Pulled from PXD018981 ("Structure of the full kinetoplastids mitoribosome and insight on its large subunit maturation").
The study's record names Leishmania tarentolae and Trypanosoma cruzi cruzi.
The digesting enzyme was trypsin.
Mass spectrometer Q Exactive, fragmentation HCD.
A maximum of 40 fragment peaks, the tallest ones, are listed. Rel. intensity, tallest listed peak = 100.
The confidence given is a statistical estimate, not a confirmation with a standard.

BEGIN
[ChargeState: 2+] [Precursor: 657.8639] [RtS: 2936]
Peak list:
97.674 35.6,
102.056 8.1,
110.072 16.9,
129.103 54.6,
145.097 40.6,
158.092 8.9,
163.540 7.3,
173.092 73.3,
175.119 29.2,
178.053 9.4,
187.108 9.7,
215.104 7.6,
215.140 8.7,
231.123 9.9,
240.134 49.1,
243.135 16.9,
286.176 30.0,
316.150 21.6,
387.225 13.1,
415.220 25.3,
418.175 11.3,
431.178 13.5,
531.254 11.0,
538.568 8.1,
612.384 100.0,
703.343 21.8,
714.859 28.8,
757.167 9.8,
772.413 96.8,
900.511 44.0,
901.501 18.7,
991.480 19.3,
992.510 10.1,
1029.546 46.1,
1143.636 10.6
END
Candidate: TAIEKC[Carbamidomethyl]PGVIAR (0.99)
Modified residues: carbamidomethylation on C6 | Formula: C56H99N17O17S | Calculated mass: 1313.7126 Da | Mass error: +0.5 ppm | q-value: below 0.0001 | Species: Leishmania tarentolae | Order not fixed by the main ion series: T1-A2, P7-A11
Matched peaks: 612.384 -> y6, 772.413 -> y7, 173.092 -> b2, 1029.546 -> y9, 900.511 -> y8, 145.097 -> a2, 286.176 -> b3, 175.119 -> y1, 415.220 -> b4, 703.343 -> b6, 243.135 -> int(IE), 387.225 -> a4, 418.175 -> int(EKC[Carbamidomethyl]), 158.092 -> y1-17, 215.140 -> int(IE-28), 102.056 -> immonium E